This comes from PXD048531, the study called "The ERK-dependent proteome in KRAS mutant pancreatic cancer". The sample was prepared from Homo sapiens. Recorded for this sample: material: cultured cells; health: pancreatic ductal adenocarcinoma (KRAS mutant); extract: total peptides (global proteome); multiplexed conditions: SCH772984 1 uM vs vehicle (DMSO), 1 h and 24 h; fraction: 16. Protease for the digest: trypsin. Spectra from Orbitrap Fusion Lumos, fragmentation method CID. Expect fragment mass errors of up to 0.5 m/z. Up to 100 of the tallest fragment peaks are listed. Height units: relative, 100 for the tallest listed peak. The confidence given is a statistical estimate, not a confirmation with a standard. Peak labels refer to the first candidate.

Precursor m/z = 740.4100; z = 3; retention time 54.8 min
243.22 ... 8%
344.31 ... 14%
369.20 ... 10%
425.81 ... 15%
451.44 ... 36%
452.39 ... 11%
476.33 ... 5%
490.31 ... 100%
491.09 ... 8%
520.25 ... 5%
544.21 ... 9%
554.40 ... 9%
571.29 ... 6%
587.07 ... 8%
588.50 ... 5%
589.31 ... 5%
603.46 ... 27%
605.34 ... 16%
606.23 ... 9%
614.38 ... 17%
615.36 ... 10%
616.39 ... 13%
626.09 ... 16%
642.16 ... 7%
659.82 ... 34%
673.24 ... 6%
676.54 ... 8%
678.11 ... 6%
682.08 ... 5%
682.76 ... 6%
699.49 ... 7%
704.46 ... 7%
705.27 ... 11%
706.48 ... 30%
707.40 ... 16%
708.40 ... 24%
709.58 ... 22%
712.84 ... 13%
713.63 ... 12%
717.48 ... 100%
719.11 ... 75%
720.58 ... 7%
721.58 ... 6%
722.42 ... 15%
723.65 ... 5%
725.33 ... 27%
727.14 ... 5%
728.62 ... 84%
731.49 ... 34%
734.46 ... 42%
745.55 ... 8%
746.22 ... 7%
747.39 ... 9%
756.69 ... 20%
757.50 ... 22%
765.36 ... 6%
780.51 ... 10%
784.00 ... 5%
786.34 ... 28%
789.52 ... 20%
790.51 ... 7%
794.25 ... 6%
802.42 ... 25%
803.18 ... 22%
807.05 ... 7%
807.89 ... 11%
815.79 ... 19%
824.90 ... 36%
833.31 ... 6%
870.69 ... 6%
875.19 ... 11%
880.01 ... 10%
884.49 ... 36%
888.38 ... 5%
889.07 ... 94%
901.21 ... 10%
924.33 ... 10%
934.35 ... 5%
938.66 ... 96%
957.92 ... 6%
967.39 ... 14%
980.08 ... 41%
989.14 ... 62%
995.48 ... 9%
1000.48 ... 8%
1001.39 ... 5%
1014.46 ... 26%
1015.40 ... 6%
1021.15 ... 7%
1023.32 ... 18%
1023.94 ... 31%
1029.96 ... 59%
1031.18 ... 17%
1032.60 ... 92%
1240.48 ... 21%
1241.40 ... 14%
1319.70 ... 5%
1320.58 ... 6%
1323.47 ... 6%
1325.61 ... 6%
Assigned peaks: 490.31 = b3++, 717.48 = b7++, 938.66 = b12++, 889.07 = b11++, 1032.60 = b14++, 989.14 = b13++, 734.46 = p-H2O+++, 980.08 = b13-H2O++, 824.90 = b10++, 451.44 = y9++, 659.82 = b6++, 786.34 = y8, 603.46 = b5++, 1014.46 = y10, 708.40 = b7-H2O++, 1240.48 = y12, 789.52 = b9++, 425.81 = b2++, 1241.40 = y12 isotope, 344.31 = y3, 780.51 = b9-H2O++, 901.21 = y9, 369.20 = b1++, 880.01 = b11-H2O++, 243.22 = y2, 642.16 = y6, 571.29 = y5, 1015.40 = y10 isotope
Peptide: (tmtpro)-K(tmtpro)IEPELDGSAQVTSH
Assignment confidence: 99%
Mods: a TMTpro tag on the N-terminus and a TMTpro tag on K1
Chemical formula: C84[13C]14H161N21[15N]4O32
Theoretical neutral mass: 2218.2091 Da
Intensity explained: 50%
Backbone bonds with an ion: 12 of 14
From protein: Glucose-6-phosphate isomerase (GPI, P06744)
Protein positions: 524-538
Organism: Homo sapiens
Specificity: one end was not made by the enzyme